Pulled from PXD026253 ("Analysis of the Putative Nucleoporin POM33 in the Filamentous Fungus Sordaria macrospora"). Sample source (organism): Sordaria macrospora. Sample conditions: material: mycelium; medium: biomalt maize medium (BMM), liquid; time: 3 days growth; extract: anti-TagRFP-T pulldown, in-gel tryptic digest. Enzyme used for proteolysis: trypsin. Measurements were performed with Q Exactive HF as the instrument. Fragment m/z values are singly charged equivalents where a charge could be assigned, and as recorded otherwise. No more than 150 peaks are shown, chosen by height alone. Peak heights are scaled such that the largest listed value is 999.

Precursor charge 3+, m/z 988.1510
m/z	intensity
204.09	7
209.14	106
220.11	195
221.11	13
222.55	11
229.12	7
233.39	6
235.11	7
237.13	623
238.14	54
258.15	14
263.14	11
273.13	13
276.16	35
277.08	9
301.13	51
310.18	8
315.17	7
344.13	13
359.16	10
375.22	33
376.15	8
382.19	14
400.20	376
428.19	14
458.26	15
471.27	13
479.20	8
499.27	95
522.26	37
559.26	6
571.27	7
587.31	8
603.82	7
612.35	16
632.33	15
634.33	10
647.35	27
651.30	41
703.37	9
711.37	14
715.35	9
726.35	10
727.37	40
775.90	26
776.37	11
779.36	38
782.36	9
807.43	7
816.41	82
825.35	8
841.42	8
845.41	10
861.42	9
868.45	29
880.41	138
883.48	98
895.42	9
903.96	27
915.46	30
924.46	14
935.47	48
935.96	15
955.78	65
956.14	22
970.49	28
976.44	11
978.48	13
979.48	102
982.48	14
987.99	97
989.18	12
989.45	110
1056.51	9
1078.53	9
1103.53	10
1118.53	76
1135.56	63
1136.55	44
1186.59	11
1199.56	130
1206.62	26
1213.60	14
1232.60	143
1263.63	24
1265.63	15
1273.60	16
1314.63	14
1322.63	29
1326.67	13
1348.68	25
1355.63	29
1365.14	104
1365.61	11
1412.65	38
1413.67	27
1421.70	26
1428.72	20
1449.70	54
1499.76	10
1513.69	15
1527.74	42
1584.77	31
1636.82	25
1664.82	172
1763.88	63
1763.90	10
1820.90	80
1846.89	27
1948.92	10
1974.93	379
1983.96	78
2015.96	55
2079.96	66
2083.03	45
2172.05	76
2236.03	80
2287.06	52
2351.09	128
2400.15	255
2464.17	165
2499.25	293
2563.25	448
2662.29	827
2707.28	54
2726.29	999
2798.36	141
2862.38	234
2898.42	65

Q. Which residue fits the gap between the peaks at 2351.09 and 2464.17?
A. A gap of 113.08 fits leucine or isoleucine (L/I), residue mass 113.08.

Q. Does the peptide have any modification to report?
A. Yes. Reportable: oxidation on M23.

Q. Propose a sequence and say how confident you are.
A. VHYVLDRPPEGWTGGVGYVTQEM(ox)VEK
Confidence in the match: 0.99

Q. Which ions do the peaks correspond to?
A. 276.16 = y2 +EK; 375.22 = y3 +V; 522.26 = y4 +M(ox); 651.30 = y5 +E; 779.36 = y6 +Q; 880.41 = y7 +T; 979.48 = y8 +V; 1199.56 = y10 +GY; 1355.63 = y12 +GV; 1412.65 = y13 +G; 1513.69 = y14 +T; 2079.96 = y19; 2236.03 = y20 +R; 1118.53 = y20^2+; 2351.09 = y21 +D; 2464.17 = y22 +L; 1232.60 = y22^2+; 2563.25 = y23 +V; 2726.29 = y24 +Y; 237.13 = b2 +VH; 400.20 = b3 +Y; 499.27 = b4 +V; 612.35 = b5 +L; 727.37 = b6 +D; 883.48 = b7 +R; 1206.62 = b10 +PPE; 603.82 = b10^2+; 1263.63 = b11 +G; 632.33 = b11^2+; 1449.70 = b12 +W; 775.90 = b13^2+ +T; 1664.82 = b15 +GG; 1763.88 = b16 +V; 1820.90 = b17 +G; 1983.96 = b18 +Y; 2083.03 = b19 +V; 258.15 = y2-18; 458.26 = y4-64; 1078.53 = y9-64; 1135.56 = y10-64; 1348.68 = y13-64; 2015.96 = y19-64; 2172.05 = y20-64; 2499.25 = y23-64; 1273.60 = y23-17^2+; 2662.29 = y24-64; 382.19 = b3-18; 2798.36 = b25-18; 209.14 = a2; 471.27 = a4; 1636.82 = a15; 982.48 = precursor-17^3+; 229.12 = int(LD); 263.14 = int(YV); 277.08 = int(EM(ox)); 315.17 = int(TGGV); 359.16 = int(TQE); 238.14 = b2 M+1

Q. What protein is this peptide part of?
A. NADH-cytochrome b5 reductase (SMACR_08879, A0A8S9A0G8), residues 237 to 262.

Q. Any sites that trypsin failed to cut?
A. None present.

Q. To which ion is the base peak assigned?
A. Peak at m/z 2726.29, assigned y24: the last 24 residues (YVLDRPPEGWTGGVGYVTQEMVEK), charge 1+.